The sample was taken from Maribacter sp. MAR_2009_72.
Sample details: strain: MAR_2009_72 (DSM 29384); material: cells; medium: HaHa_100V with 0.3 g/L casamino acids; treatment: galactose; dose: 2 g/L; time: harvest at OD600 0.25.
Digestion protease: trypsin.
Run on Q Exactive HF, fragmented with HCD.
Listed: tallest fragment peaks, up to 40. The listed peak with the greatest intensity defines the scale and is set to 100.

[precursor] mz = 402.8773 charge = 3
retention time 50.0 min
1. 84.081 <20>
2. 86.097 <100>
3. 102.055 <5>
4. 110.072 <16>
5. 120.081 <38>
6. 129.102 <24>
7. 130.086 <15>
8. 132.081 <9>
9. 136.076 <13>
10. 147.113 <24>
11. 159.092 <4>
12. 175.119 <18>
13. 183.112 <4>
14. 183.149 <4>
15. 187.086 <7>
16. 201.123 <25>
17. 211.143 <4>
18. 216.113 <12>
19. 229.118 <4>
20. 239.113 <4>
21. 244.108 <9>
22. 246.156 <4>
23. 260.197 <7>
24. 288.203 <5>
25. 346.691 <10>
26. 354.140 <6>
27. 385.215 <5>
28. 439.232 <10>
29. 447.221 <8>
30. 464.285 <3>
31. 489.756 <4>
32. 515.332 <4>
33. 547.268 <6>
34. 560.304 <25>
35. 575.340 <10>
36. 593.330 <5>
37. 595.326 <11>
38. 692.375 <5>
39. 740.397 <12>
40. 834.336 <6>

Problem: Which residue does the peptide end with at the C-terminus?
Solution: Residue: lysine (K).

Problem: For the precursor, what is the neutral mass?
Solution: Evaluating 3 × (m/z − 1.00728) gives 1205.610 Da.

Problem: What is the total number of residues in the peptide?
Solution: 10 amino acid residues.

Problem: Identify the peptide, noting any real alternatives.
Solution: LDTHFEGFIK [99%]

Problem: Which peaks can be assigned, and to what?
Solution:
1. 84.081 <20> immonium K-NH3
2. 86.097 <100> immonium L/I
3. 102.055 <5> immonium E
4. 110.072 <16> immonium H
5. 120.081 <38> immonium F
6. 129.102 <24> y1-H2O
7. 130.086 <15> y1-NH3
8. 132.081 <9> unknown
9. 136.076 <13> unknown
10. 147.113 <24> y1
11. 159.092 <4> unknown
12. 175.119 <18> unknown
13. 183.112 <4> unknown
14. 183.149 <4> unknown
15. 187.086 <7> unknown
16. 201.123 <25> a2
17. 211.143 <4> unknown
18. 216.113 <12> unknown
19. 229.118 <4> b2
20. 239.113 <4> int(TH)
21. 244.108 <9> unknown
22. 246.156 <4> unknown
23. 260.197 <7> y2
24. 288.203 <5> unknown
25. 346.691 <10> unknown
26. 354.140 <6> int(DTH)
27. 385.215 <5> unknown
28. 439.232 <10> y7(2+)
29. 447.221 <8> int(EGFI)
30. 464.285 <3> y4
31. 489.756 <4> y8(2+)
32. 515.332 <4> unknown
33. 547.268 <6> y9(2+)
34. 560.304 <25> unknown
35. 575.340 <10> unknown
36. 593.330 <5> y5
37. 595.326 <11> unknown
38. 692.375 <5> unknown
39. 740.397 <12> y6
40. 834.336 <6> unknown

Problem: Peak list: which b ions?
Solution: b2.

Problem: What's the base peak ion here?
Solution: The ion immonium L/I accounts for m/z 86.097: the immonium ion of leucine or isoleucine.

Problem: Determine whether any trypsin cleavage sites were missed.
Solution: Zero.

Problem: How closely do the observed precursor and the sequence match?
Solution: The calculated m/z is 402.8766, so the error is +1.7 ppm.